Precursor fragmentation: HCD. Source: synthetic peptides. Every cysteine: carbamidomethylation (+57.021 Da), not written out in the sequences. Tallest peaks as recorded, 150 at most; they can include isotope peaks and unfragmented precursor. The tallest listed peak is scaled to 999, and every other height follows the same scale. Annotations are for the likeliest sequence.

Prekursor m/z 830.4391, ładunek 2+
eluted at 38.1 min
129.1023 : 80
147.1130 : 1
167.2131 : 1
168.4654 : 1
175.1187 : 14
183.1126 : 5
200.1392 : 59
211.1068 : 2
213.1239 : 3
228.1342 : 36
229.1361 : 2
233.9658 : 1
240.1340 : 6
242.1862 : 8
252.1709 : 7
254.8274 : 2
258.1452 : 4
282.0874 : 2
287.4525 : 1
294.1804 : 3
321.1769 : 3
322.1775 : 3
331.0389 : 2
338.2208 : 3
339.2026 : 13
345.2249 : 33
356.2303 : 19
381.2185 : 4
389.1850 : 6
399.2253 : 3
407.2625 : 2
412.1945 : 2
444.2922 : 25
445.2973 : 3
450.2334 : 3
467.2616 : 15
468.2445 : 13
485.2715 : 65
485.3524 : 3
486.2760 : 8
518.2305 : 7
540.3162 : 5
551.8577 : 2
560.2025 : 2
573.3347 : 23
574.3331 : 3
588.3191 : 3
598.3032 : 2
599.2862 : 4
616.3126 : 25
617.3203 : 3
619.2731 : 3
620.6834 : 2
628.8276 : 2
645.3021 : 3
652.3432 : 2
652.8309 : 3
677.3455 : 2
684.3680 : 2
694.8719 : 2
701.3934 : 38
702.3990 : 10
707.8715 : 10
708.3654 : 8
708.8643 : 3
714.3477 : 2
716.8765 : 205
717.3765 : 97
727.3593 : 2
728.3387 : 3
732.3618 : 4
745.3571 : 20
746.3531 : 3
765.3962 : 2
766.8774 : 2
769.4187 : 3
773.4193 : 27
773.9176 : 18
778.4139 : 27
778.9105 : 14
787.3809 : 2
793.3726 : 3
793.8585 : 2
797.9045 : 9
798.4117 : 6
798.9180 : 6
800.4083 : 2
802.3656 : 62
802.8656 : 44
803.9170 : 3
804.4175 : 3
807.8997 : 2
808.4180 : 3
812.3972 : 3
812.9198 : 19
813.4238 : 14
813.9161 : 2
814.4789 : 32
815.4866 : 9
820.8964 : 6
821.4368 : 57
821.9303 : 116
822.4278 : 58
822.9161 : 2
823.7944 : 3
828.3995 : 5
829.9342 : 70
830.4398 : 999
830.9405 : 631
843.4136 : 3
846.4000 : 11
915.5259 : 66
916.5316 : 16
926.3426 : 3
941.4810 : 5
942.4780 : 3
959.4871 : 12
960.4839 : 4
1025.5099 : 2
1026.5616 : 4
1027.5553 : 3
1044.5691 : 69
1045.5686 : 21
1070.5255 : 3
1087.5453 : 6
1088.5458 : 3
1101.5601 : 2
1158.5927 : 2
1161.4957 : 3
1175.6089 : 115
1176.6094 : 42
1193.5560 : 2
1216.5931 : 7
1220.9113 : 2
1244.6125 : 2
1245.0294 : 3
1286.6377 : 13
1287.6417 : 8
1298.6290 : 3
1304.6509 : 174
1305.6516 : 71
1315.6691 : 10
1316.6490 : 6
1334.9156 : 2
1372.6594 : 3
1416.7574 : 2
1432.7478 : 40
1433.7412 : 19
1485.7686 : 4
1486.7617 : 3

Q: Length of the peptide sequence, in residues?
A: Peptide length = 14 residues.

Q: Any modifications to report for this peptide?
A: No, none to report.

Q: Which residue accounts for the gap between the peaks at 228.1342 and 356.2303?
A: The separation is 128.0961, consistent with lysine (K) at residue mass 128.0950.

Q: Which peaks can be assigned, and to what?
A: 830.4398 (p++); 830.9405 (p++ iso1); 716.8765 (y12++); 1304.6509 (y11+); 821.9303 (p-NH3++); 1175.6089 (y10+); 717.3765 (y12++ iso1); 1305.6516 (y11+ iso1); 1044.5691 (y9+); 915.5259 (y8+); 485.2715 (b4+); 200.1392 (a2+); 822.4278 (p-NH3++ iso1); 821.4368 (p-H2O++); 1176.6094 (y10+ iso1); 1432.7478 (y12+); 701.3934 (y6+); 228.1342 (b2+); 345.2249 (y3+); 814.4789 (y7+); 773.4193 (y13++); 616.3126 (b5+); 444.2922 (y4+); 573.3347 (y5+); 1045.5686 (y9+ iso1); 745.3571 (b6+); 356.2303 (b3+); 1433.7412 (y12+ iso1); 773.9176 (y13++ iso1); 916.5316 (y8+ iso1); 467.2616 (b4-H2O+); 175.1187 (y1+); 339.2026 (b3-NH3+); 1286.6377 (y11-H2O+); 468.2445 (b4-NH3+); 959.4871 (b8+); 846.4000 (b7+); 702.3990 (y6+ iso1); 707.8715 (y12-H2O++); 815.4866 (y7+ iso1); 486.2760 (b4+ iso1); 242.1862 (LK internal); 1287.6417 (y11-H2O+ iso1); 1216.5931 (b10+); 518.2305 (KEME internal); 1087.5453 (b9+); 240.1340 (KE-H2O internal); 389.1850 (KEM internal); 941.4810 (b8-H2O+); 828.3995 (b7-H2O+); 599.2862 (b5-NH3+); 960.4839 (b8+ iso1); 258.1452 (KE internal); 1026.5616 (y9-H2O+); 1485.7686 (b13+); 445.2973 (y4+ iso1); 942.4780 (b8-H2O+ iso1); 1088.5458 (b9+ iso1); 1486.7617 (b13+ iso1); 338.2208 (b3-H2O+); 588.3191 (a5+); 1070.5255 (b9-NH3+); 617.3203 (b5+ iso1); 652.8309 (y11++); 399.2253 (y7-NH3++); 1298.6290 (b11-NH3+); 574.3331 (y5+ iso1); 598.3032 (b5-H2O+); 211.1068 (b2-NH3+); 684.3680 (y6-NH3+); 1158.5927 (y10-NH3+); 229.1361 (b2+ iso1)

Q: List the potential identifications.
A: NLKEMETLQEVGLR - confident, 99%

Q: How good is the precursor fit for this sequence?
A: The m/z should be 830.4404 in theory, so the error is -1.5 ppm.

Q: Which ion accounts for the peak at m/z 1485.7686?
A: That peak, m/z 1485.7686, is b13+: the first 13 residues (NLKEMETLQEVGL), charge 1+.

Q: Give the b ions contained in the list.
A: b2, b3, b4, b5, b6, b7, b8, b9, b10 and b13.

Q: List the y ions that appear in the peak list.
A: y1, y3, y4, y5, y6, y7, y8, y9, y10, y11, y12 and y13.